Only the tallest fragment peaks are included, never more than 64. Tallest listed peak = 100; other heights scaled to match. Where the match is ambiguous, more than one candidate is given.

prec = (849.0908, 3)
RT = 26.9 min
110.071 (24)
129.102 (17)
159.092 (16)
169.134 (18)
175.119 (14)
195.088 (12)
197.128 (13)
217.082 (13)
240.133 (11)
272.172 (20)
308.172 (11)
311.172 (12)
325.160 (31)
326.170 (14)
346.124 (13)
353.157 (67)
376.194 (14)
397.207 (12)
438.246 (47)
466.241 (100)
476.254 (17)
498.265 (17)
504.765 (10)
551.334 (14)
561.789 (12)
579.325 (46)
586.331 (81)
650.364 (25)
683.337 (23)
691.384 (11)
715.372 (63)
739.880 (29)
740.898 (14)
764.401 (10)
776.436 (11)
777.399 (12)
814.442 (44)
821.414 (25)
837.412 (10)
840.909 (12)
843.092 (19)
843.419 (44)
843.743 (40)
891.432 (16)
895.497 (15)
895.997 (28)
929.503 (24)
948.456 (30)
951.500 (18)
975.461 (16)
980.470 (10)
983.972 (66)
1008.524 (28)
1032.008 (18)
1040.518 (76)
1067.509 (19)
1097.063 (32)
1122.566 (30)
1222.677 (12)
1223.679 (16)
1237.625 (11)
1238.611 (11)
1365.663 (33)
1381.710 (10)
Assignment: GTGHIIANTSDIGWNGHVEPLGGSR - high
Formula: C109H169N35O36
Calculated mass: 2544.2469 Da
Share of listed intensity explained: 77%
Bond coverage: 18 of 24
Protein match: Alpha-1,3-galactosidase B (glaB, B2UNU8)
Location: 386-410
Species: Akkermansia muciniphila
Neutral mass: 2544.251 Da
Order not fixed by the main ion series: G1-G3, S10-D11, P20-L21, G22-S24
Marked peaks:
110.071  imm(H)
159.092  imm(W)
175.119  y1
195.088  internal GH
308.172  internal GHI
325.160  a4
326.170  internal VEP
353.157  b4
376.194  y4
397.207  internal EPLG
438.246  a5
466.241  b5
476.254  y9²⁺
504.765  y10²⁺
551.334  a6
561.789  y11²⁺
579.325  b6
586.331  y6
650.364  b7
683.337  y13²⁺
715.372  y7
739.880  y14²⁺
764.401  b8
777.399  y22³⁺
814.442  y8
840.909  y16²⁺
843.092  p-H2O³⁺
843.419  p-NH3³⁺
891.432  y17²⁺
948.456  y18²⁺
951.500  y9
975.461  y19-NH3²⁺
980.470  b19²⁺
983.972  y19²⁺
1008.524  y10
1032.008  y20-NH3²⁺
1040.518  y20²⁺
1067.509  b11
1097.063  y21²⁺
1122.566  y11
1237.625  b13
1365.663  y13

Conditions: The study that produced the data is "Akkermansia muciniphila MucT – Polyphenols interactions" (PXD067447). Sample species: Akkermansia muciniphila ATCC BAA-835. Sample details: strain: MucT (ATCC BAA-835); material: cells; medium: basal medium; treatment: vehicle control; time: 21 h. Proteolytic enzyme: trypsin. The spectra come from Orbitrap Exploris 480, and fragmentation was by HCD.